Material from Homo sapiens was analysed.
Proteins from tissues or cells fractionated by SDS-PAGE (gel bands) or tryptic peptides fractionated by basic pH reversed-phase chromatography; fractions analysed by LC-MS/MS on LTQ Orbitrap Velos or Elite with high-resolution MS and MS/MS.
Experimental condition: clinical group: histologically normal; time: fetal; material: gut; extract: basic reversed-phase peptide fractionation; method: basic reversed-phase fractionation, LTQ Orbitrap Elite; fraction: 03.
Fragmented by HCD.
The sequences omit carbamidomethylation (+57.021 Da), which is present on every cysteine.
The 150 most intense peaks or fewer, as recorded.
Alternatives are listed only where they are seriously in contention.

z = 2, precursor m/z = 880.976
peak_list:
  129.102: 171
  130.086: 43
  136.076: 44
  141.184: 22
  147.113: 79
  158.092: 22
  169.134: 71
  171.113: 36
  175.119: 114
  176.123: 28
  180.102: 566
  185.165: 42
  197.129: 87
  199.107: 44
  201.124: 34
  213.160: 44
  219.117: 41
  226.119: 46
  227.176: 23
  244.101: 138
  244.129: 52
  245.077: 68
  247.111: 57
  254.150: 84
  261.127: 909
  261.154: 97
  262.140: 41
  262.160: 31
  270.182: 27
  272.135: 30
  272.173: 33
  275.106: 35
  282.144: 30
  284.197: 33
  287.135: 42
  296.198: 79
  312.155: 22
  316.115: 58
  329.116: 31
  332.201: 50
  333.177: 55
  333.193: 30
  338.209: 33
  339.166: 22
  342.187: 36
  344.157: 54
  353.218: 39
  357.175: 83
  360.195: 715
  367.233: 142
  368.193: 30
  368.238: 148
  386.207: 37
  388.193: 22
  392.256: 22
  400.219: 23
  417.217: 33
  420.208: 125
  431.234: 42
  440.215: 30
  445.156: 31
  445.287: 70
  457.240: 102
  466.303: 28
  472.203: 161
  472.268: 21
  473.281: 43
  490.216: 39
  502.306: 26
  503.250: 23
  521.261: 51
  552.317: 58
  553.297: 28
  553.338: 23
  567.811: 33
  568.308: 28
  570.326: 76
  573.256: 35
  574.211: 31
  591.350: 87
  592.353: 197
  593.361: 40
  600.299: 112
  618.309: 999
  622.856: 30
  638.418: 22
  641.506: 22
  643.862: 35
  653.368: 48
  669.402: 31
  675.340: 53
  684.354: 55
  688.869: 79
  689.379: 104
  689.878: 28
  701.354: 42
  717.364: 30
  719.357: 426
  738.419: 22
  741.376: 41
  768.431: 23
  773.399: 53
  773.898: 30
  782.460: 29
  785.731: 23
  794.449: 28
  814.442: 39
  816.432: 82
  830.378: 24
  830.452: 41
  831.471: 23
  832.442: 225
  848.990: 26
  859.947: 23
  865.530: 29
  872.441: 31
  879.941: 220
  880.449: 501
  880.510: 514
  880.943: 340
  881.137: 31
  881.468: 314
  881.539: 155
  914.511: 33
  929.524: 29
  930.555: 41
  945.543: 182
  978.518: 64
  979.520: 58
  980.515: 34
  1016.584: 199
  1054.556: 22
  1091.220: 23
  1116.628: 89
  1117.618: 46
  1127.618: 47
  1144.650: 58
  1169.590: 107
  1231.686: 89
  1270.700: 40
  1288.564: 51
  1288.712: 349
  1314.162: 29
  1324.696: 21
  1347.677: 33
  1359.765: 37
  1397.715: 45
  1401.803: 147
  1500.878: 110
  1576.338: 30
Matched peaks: y1 +K at 147.113; y2 +D at 262.140; y3 +A at 333.177; y4 +S at 420.208; y5 +T at 521.261; y6 +P at 618.309; y7 +T at 719.357; y8 +L at 832.442; b2 +LM[Oxidation] at 261.127; b3 +V at 360.195; b4 +L at 473.281; b8 at 816.432; y1-H2O at 129.102; y1-NH3 at 130.086; y2-H2O at 244.129; y5-H2O at 503.250; y6-H2O at 600.299; b2-CH4SO at 197.129; b3-CH4SO at 296.198; b3-H2O at 342.187; b5-CH4SO at 466.303; b6-CH4SO at 553.338; a3 at 332.201; a4 at 445.287; int. LG at 171.113; int. VL-CO at 185.165; int. TP at 199.107; int. VL at 213.160; int. M[Oxidation]V-CO at 219.117; int. LL at 227.176; int. M[Oxidation]V at 247.111; int. VLG at 270.182; int. SQA at 287.135; int. GSQA at 344.157; int. PTSA at 357.175; int. LGSQ at 386.207; int. SQAL at 400.219; int. M[Oxidation]VLG at 417.217; int. PTSAD at 472.203
Possible peptides:
- LM[Oxidation]VLGSQALLTPTSADK | firm, 99%
Modified residues: oxidation on M2
Chemical formula: C76H133N19O26S
Calculated mass: 1759.9390 Da
Explained intensity: 39%
From protein: 2-hydroxyacyl-CoA lyase 2 (ILVBL, A1L0T0)
Position in protein: 287-303